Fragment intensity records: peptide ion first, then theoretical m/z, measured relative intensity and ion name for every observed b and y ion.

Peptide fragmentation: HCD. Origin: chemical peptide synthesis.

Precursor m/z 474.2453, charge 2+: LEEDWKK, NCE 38
147.113 -- 74 y1,
243.134 -- 77 b2,
275.208 -- 99 y2,
372.177 -- 3 b3,
461.287 -- 100 y3,
487.203 -- 3 b4,
576.314 -- 36 y4,
705.357 -- 87 y5,
834.399 -- 94 y6

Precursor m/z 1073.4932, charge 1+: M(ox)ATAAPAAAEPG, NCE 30
173.092 -- 20 y2,
219.080 -- 35 b2,
320.127 -- 17 b3,
391.165 -- 46 b4,
462.202 -- 100 b5,
559.254 -- 16 b6,
612.299 -- 100 y7,
630.292 -- 30 b7,
683.336 -- 30 y8,
701.329 -- 36 b8,
754.373 -- 14 y9,
772.366 -- 28 b9,
855.421 -- 1 y10,
901.408 -- 25 b10

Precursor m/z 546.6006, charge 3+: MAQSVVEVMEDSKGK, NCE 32
147.113 -- 8 y1,
203.085 -- 40 b2,
204.134 -- 16 y2,
210.134 -- 1 y4^2,
331.143 -- 15 b3,
332.229 -- 10 y3,
397.689 -- 21 y7^2,
418.175 -- 8 b4,
419.261 -- 30 y4,
447.223 -- 14 y8^2,
511.745 -- 11 y9^2,
517.244 -- 11 b5,
534.288 -- 36 y5,
561.279 -- 30 y10^2,
610.813 -- 8 y11^2,
616.312 -- 9 b6,
654.329 -- 40 y12^2,
663.331 -- 72 y6,
718.359 -- 22 y13^2,
745.355 -- 14 b7,
746.345 -- 4 b14^2,
753.877 -- 29 y14^2,
794.371 -- 100 y7,
844.423 -- 4 b8,
893.440 -- 56 y8,
975.464 -- 2 b9,
1022.482 -- 58 y9,
1121.551 -- 41 y10,
1220.619 -- 8 y11,
1307.651 -- 13 y12

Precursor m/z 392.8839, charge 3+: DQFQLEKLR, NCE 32
175.119 -- 68 y1,
208.653 -- 6 y3^2,
244.093 -- 21 b2,
273.174 -- 6 y4^2,
288.203 -- 53 y2,
329.716 -- 25 y5^2,
391.161 -- 3 b3,
393.745 -- 19 y6^2,
416.298 -- 56 y3,
467.279 -- 25 y7^2,
545.341 -- 74 y4,
658.425 -- 100 y5,
786.483 -- 15 y6

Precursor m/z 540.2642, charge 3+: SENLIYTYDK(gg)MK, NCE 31
147.113 -- 39 y1,
217.082 -- 57 b2,
278.153 -- 8 y2,
331.125 -- 54 b3,
399.694 -- 17 y5^2,
444.209 -- 72 b4,
520.291 -- 40 y3,
531.750 -- 11 y7^2,
557.293 -- 31 b5,
635.318 -- 100 y4,
644.834 -- 5 y9^2,
720.356 -- 9 b6,
798.381 -- 98 y5,
899.429 -- 79 y6,
1062.492 -- 66 y7,
1175.577 -- 18 y8

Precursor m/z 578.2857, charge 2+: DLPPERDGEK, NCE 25
147.113 -- 2 y1,
229.118 -- 5 b2,
333.177 -- 3 y3,
464.230 -- 100 y8^2,
520.772 -- 23 y9^2,
823.394 -- 3 b7,
830.400 -- 9 y7,
927.453 -- 13 y8,
1009.458 -- 2 b9

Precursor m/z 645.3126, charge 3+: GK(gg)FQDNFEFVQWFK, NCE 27
147.113 -- 9 y1,
294.181 -- 13 y2,
300.167 -- 13 b2,
304.663 -- 2 y4^2,
354.197 -- 4 y5^2,
402.685 -- 5 b6^2,
427.732 -- 7 y6^2,
447.235 -- 9 b3,
476.220 -- 14 b7^2,
480.261 -- 25 y3,
540.741 -- 2 b8^2,
565.787 -- 4 y8^2,
575.294 -- 6 b4,
608.319 -- 37 y4,
614.275 -- 2 b9^2,
690.321 -- 12 b5,
707.388 -- 45 y5,
744.351 -- 2 y11^2,
804.363 -- 24 b6,
817.886 -- 2 y12^2,
854.456 -- 100 y6,
951.432 -- 15 b7,
983.499 -- 49 y7,
1080.474 -- 14 b8,
1130.567 -- 8 y8,
1227.543 -- 8 b9,
1326.611 -- 2 b10

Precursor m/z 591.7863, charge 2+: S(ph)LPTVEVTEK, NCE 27
147.113 -- 3 y1,
281.090 -- 2 b2,
377.203 -- 2 y3,
451.745 -- 100 y8^2,
476.271 -- 1 y4,
508.287 -- 1 y9^2,
605.314 -- 5 y5,
704.383 -- 6 y6,
805.430 -- 11 y7,
902.483 -- 35 y8

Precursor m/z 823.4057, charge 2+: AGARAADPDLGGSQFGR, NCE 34
175.119 -- 6 y1,
356.204 -- 7 b4,
379.209 -- 2 y3,
498.278 -- 2 b6,
613.305 -- 100 b7,
708.342 -- 6 y7,
759.376 -- 2 y15^2,
821.426 -- 37 y8,
825.385 -- 17 b9,
938.469 -- 2 b10,
995.490 -- 1 b11,
1033.506 -- 77 y10,
1052.512 -- 1 b12,
1139.544 -- 1 b13,
1148.533 -- 1 y11,
1219.570 -- 4 y12,
1267.603 -- 1 b14,
1290.607 -- 4 y13

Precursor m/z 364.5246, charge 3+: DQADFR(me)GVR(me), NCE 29
189.135 -- 9 y1,
244.093 -- 7 b2,
258.174 -- 7 y4^2,
288.203 -- 1 y2,
331.708 -- 100 y5^2,
345.224 -- 15 y3,
389.222 -- 24 y6^2,
424.741 -- 32 y7^2,
488.770 -- 1 y8^2